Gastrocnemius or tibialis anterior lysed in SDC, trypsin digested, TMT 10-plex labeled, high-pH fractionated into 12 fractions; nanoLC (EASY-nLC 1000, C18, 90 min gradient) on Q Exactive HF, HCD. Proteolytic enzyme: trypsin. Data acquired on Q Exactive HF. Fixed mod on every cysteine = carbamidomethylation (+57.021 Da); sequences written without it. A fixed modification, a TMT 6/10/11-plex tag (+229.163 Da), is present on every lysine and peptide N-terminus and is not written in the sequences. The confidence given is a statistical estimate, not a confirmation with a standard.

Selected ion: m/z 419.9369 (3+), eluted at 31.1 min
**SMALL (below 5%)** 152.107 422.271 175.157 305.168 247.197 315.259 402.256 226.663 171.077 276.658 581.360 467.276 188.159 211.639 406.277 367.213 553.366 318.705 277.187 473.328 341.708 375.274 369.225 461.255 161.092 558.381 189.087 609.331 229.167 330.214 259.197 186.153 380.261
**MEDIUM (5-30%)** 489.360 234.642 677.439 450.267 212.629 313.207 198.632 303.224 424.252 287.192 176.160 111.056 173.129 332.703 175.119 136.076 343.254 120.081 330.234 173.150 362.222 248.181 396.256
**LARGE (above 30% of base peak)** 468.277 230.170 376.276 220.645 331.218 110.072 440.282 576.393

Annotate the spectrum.
468.277,b2
230.170,whole tag
376.276,y1
331.218,b1
110.072,Imm-H
440.282,a2
576.393,y3
489.360,y2
234.642,b2^2
677.439,y4
450.267,b2-18
303.224,a1
332.703,b4-18^2
171.077,internal TS-18
581.360,b3
553.366,a3
341.708,b4^2
161.092,internal TS-28
558.381,y3-18
189.087,internal TS
330.214,y4-18^2

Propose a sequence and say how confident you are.
THLTSLK [high]

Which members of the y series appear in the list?
y1, y2, y3 and y4.

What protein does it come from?
Translin (Tsn, Q62348), residues 70 to 76.

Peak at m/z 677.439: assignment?
The peak at m/z 677.439 is the ion y4, which here means the last 4 residues (TSLK), charge 1+.

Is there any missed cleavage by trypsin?
No site was missed.